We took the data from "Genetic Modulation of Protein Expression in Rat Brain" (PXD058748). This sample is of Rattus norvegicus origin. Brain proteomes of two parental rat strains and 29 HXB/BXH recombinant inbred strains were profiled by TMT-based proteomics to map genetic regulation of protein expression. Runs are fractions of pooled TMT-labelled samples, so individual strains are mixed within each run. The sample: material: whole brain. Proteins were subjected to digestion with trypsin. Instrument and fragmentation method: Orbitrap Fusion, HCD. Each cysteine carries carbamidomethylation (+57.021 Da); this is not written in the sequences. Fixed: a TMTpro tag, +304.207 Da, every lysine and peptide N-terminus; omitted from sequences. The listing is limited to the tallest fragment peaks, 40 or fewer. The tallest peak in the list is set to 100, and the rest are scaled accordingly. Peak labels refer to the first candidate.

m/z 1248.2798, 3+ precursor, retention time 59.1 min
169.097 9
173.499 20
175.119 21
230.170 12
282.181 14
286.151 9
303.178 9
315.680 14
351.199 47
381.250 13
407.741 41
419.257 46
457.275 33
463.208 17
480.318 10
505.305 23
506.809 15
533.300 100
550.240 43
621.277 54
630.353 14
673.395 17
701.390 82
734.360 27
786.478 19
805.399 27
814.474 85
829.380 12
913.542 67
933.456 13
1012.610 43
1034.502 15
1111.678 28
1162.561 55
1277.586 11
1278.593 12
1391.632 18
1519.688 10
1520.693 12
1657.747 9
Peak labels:
169.097,PA internal
175.119,y1
282.181,PAI internal
286.151,y2-NH3
303.178,y2
381.250,PAIV internal
419.257,b1
463.208,y3
480.318,PAIVV internal
505.305,a2
533.300,b2
550.240,y4
621.277,y5
630.353,b3
673.395,a4
701.390,b4
734.360,y6
786.478,a5
805.399,y7
814.474,b5
913.542,b6
933.456,y8
1012.610,b7
1034.502,y9
1111.678,b8
1162.561,y11
1277.586,y12
1278.593,y12 iso1
1391.632,y13
1519.688,y14
1520.693,y14 iso1
Likeliest peptide: NNPAIVVVGNNGQINYDHQNDGATQALASCQR
Certainty: 99%
Mods: only the fixed ones; Elemental formula: C149[13C]7H249N49[15N]2O54S; Calculated monoisotopic mass: 3741.8202 Da; Matched intensity: 82%; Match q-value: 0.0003; From protein: Protein ERGIC-53 (Lman1, Q62902); Protein positions: 169-200; Species: Rattus norvegicus; Order not shown by the fragments: G9-H18, G22-A23